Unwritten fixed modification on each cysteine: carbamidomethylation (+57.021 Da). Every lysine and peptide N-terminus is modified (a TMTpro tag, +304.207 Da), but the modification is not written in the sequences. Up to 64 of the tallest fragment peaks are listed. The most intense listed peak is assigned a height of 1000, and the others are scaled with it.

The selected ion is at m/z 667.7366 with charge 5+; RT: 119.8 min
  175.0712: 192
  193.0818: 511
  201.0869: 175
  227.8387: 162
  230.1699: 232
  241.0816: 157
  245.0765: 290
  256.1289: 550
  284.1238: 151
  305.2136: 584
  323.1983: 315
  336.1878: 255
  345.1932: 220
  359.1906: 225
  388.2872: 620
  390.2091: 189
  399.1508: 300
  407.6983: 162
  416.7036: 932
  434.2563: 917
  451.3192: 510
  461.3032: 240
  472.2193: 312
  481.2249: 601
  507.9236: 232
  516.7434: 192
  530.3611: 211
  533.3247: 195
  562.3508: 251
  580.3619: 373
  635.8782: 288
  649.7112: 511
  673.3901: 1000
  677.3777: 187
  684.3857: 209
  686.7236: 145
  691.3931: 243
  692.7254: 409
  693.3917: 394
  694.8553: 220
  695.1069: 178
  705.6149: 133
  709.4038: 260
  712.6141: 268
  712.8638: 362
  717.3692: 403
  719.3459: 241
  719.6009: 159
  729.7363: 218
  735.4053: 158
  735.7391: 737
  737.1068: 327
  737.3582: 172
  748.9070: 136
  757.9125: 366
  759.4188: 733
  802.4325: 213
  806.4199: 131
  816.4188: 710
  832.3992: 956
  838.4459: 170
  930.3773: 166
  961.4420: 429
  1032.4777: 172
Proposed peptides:
* EVS(ph)DDEAEEKEDKEEEK, probability 0.99
Chemical formula: C113[13C]28H229N24[15N]8O56P | Theoretical neutral mass: 3333.6495 Da | Error: -0.9 ppm | Protein's organism: Homo sapiens | Residues the ladder does not order: S3-D5
Matched peaks:
  175.0712: 192 = unknown
  193.0818: 511 = unknown
  201.0869: 175 = int EA
  227.8387: 162 = unknown
  230.1699: 232 = unknown
  241.0816: 157 = unknown
  245.0765: 290 = int DE
  256.1289: 550 = unknown
  284.1238: 151 = unknown
  305.2136: 584 = intact tag
  323.1983: 315 = unknown
  336.1878: 255 = unknown
  345.1932: 220 = unknown
  359.1906: 225 = unknown
  388.2872: 620 = unknown
  390.2091: 189 = unknown
  399.1508: 300 = unknown
  407.6983: 162 = unknown
  416.7036: 932 = unknown
  434.2563: 917 = b1
  451.3192: 510 = y1
  461.3032: 240 = unknown
  472.2193: 312 = unknown
  481.2249: 601 = unknown
  507.9236: 232 = unknown
  516.7434: 192 = unknown
  530.3611: 211 = unknown
  533.3247: 195 = b2
  562.3508: 251 = y2-H2O
  580.3619: 373 = y2
  635.8782: 288 = y5++
  649.7112: 511 = y8+++
  673.3901: 1000 = unknown
  677.3777: 187 = int KED
  684.3857: 209 = y6-H2O++
  686.7236: 145 = unknown
  691.3931: 243 = y3-H2O
  692.7254: 409 = y9+++
  693.3917: 394 = y6++
  694.8553: 220 = unknown
  695.1069: 178 = unknown
  705.6149: 133 = unknown
  709.4038: 260 = y3
  712.6141: 268 = unknown
  712.8638: 362 = unknown
  717.3692: 403 = b4-H3PO4
  719.3459: 241 = unknown
  719.6009: 159 = unknown
  729.7363: 218 = unknown
  735.4053: 158 = unknown
  735.7391: 737 = y10+++
  737.1068: 327 = unknown
  737.3582: 172 = unknown
  748.9070: 136 = y7-H2O++
  757.9125: 366 = y7++
  759.4188: 733 = y11+++
  802.4325: 213 = y12+++
  806.4199: 131 = int EKED
  816.4188: 710 = unknown
  832.3992: 956 = b5-H3PO4
  838.4459: 170 = y4
  930.3773: 166 = b5
  961.4420: 429 = b6-H3PO4
  1032.4777: 172 = b7-H3PO4

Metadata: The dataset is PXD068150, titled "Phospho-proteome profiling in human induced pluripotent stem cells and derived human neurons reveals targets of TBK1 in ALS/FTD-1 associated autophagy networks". This one is from Homo sapiens. The study identifies TBK1 phosphorylation targets linked to ALS/FTD by comparing isogenic induced pluripotent stem cell lines with different TBK1 genotypes, both as proliferating stem cells and as induced excitatory neurons. Samples were multiplexed with TMTpro 18-plex labels and analysed by phosphoproteomics normalised to protein abundance. Proteolytic enzyme: trypsin. Method used for fragmentation: HCD.